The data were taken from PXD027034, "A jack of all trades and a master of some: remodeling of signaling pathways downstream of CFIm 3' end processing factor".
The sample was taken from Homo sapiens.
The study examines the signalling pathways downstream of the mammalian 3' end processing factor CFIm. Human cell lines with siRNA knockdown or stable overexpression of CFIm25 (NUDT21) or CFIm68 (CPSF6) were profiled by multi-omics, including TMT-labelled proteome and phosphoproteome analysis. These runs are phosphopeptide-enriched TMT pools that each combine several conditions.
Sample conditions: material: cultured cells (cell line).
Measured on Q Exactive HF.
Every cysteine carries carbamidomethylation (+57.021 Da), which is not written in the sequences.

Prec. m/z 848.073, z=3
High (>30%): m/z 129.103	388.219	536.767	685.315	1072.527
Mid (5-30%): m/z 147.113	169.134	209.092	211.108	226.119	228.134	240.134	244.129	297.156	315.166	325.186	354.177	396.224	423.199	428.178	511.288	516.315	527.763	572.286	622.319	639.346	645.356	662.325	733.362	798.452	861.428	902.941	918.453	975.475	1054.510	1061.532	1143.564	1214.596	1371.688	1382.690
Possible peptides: not identified